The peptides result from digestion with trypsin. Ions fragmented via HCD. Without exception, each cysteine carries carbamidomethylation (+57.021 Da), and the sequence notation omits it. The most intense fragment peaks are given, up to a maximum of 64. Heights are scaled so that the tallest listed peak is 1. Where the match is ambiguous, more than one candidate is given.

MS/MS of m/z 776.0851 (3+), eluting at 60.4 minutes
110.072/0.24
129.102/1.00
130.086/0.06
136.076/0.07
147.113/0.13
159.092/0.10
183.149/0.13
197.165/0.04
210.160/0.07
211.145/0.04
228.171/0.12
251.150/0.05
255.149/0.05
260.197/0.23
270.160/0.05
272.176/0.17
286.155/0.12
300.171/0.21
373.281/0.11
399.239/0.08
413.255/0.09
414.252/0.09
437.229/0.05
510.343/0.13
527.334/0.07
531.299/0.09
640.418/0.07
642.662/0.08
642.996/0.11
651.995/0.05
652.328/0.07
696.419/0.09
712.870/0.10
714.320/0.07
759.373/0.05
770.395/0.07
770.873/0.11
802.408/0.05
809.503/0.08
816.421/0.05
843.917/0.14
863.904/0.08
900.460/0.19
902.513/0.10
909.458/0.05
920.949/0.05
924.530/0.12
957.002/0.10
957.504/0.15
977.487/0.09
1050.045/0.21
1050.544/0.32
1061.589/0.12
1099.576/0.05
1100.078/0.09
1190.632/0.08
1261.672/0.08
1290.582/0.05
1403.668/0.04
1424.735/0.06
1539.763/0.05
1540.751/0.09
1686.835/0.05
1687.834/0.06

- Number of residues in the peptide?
  18 amino acid residues.

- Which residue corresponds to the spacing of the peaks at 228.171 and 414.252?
  The difference is 186.081, which corresponds to tryptophan (W), residue mass 186.079.

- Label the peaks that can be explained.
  [(147.113, "y1"), (260.197, "y2"), (373.281, "y3"), (510.343, "y4"), (696.419, "y5"), (809.503, "y6"), (924.530, "y7"), (1061.589, "y8"), (531.299, "y8²⁺"), (1190.632, "y9"), (1261.672, "y10"), (1424.735, "y11"), (712.870, "y11²⁺"), (1539.763, "y12"), (1686.835, "y13"), (843.917, "y13²⁺"), (900.460, "y14²⁺"), (957.002, "y15²⁺"), (1050.045, "y16²⁺"), (1099.576, "y17²⁺"), (228.171, "b2"), (414.252, "b3"), (527.334, "b4"), (640.418, "b5"), (902.513, "b7"), (759.373, "b12²⁺"), (977.487, "b15²⁺"), (129.102, "y1-H2O"), (130.086, "y1-NH3"), (210.160, "b2-H2O"), (211.145, "b2-NH3"), (251.150, "HI internal"), (272.176, "WL-CO internal"), (286.155, "VW internal"), (300.171, "WL internal"), (399.239, "VWL internal"), (413.255, "WLL internal"), (437.229, "LWH internal"), (110.072, "imm. H"), (136.076, "imm. Y"), (159.092, "imm. W"), (957.504, "y15²⁺ 13C"), (1050.544, "y16²⁺ 13C"), (1100.078, "y17²⁺ 13C"), (1687.834, "y13 13C")]

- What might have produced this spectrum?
  KVWLLFDYAEHDLWHIIK (99%)